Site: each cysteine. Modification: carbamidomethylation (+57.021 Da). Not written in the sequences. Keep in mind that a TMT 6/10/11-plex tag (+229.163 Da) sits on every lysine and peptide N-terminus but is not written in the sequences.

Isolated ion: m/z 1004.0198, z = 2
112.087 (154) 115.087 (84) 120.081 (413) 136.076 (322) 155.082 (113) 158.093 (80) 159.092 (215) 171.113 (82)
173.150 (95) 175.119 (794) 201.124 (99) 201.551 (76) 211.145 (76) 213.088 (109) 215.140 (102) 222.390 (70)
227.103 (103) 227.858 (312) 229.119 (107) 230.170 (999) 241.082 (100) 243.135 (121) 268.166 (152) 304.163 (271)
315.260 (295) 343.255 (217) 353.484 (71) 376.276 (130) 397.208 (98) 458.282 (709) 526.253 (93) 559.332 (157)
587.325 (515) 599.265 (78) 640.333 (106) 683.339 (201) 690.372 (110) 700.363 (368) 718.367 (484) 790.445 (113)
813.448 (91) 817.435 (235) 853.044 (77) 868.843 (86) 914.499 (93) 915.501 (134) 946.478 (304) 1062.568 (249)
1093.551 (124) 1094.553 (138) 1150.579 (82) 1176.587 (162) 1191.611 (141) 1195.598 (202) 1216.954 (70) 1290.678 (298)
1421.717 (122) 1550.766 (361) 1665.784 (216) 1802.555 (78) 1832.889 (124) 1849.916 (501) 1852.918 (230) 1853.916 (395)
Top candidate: LDEMVEFTLPGLEER, probability 0.99
PTMs: only the fixed ones | Theoretical neutral mass: 2006.0233 Da | Cleavages seen: 11 of 14 | From protein: ATPase family AAA domain-containing protein 3A homolog (bor, Q9VEX6) | Residues: 473-487 | Organism: Drosophila melanogaster | Observed mass: 2006.025 Da | Order not fixed by the main ion series: P10-E13
Marked peaks: immonium R-17 at 112.087; immonium F at 120.081; int. PG at 155.082; y1-17 at 158.093; int. GL at 171.113; y1 at 175.119; int. VE-28 at 201.124; int. LP at 211.145; int. TL at 215.140; int. VE at 229.119; cleaved tag at 230.170; int. LE at 243.135; int. LPG at 268.166; y2 at 304.163; a1 at 315.260; b1 at 343.255; int. PGLE at 397.208; b2 at 458.282; int. PGLEE at 526.253; a3 at 559.332; b3 at 587.325; y6-17 at 683.339; a4 at 690.372; y6 at 700.363; b4 at 718.367; y7 at 813.448; b5 at 817.435; y8 at 914.499; b6 at 946.478; b7 at 1093.551; b7 isotope at 1094.553; b8-18 at 1176.587

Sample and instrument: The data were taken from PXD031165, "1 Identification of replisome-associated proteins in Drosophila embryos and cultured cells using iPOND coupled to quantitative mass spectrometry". Sampled organism(s): Drosophila melanogaster. Proteins were digested with trypsin. The fragmentation method was HCD.